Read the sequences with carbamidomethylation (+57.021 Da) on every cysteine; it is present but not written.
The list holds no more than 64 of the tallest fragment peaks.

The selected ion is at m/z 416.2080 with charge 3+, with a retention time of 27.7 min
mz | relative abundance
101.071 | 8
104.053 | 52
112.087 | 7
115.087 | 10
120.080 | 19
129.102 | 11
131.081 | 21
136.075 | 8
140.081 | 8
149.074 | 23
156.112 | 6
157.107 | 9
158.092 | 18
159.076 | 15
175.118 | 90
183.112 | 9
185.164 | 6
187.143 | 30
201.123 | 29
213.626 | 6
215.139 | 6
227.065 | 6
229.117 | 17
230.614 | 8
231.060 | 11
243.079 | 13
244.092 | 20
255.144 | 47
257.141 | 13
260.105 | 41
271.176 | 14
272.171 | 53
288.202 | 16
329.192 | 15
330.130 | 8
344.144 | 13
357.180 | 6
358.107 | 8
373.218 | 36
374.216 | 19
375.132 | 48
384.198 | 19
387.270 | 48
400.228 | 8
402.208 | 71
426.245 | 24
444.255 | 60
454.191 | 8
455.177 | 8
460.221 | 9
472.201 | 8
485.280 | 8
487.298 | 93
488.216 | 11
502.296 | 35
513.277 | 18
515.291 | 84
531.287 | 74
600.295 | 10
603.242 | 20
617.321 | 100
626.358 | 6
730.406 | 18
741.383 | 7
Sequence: MQDIDLSATPR
How sure: high
Chemical formula: C51H87N15O19S | Calculated mass: 1245.6023 Da | Backbone bonds with an ion: 9 of 10 | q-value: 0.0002
Fragment assignments:
mz,ion
175.118,y1 +R
272.171,y2 +P
373.218,y3 +T
444.255,y4 +A
531.287,y5 +S
260.105,b2 +MQ
375.132,b3 +D
488.216,b4 +I
603.242,b5 +D
157.107,y1-H2O
158.092,y1-NH3
255.144,y2-NH3
426.245,y4-H2O
213.626,y4-H2O 2+
513.277,y5-H2O
257.141,y5-H2O 2+
626.358,y6-H2O
741.383,y7-H2O
243.079,b2-NH3
358.107,b3-NH3
460.221,a4
131.081,int SA-CO
159.076,int SA
183.112,int LS-H2O
201.123,int LS
229.117,int DI
244.092,int QD
344.144,int DID
472.201,int QDID
101.071,imm(Q)
104.053,imm(M)
112.087,imm(R-NH3)

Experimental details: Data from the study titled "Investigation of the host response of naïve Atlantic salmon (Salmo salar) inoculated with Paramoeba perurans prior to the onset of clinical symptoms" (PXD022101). Origin (species): Salmo salar. Conditions of this sample: material: blood serum. The protease used was trypsin. The measurements used Q Exactive as the mass spectrometer and HCD for fragmentation.